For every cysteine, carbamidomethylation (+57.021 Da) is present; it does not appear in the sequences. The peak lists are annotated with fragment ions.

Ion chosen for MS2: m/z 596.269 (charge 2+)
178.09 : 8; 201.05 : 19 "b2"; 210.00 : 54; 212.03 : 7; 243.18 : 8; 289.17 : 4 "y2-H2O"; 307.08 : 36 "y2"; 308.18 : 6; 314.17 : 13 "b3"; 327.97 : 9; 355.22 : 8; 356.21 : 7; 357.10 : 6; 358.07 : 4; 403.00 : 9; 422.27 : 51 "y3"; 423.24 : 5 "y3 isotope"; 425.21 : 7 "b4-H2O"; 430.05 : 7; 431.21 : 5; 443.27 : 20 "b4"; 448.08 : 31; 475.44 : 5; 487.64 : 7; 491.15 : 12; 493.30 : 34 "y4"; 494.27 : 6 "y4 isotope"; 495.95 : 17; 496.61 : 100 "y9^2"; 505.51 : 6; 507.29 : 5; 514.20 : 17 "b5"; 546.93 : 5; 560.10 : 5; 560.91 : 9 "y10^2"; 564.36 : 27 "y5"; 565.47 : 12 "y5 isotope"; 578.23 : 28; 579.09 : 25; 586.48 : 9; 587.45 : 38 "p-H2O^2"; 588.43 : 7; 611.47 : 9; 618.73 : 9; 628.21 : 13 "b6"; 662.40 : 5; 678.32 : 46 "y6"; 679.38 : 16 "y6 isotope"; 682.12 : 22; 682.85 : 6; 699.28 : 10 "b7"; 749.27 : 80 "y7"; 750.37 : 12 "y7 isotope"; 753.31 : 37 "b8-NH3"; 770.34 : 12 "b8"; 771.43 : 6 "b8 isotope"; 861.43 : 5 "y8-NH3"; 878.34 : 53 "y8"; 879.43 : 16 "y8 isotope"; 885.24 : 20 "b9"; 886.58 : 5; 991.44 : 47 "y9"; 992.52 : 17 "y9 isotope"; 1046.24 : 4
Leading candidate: AELEANAADCK (prob. 0.99)
Chemical formula: C47H78N14O20S
Calculated mass: 1190.5238 Da
Share of listed intensity explained: 69%
Bond coverage: 9 of 10
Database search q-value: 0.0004
Source protein: Probable 5-methyltetrahydropteroyltriglutamate--homocysteine methyltransferase (met26, Q9UT19)
Protein positions: 380-390
Taxon: Schizosaccharomyces pombe
Observed mass: 1190.523 Da
Residues the ladder does not order: C10-K11

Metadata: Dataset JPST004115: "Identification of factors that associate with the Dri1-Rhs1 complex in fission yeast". Sample organism: Schizosaccharomyces pombe. Experimental condition: treatment: mock pull-down. Digestion of the proteins employed trypsin. The data come from LTQ Orbitrap. Fragments were measured at unit resolution, so match them within 0.5 m/z.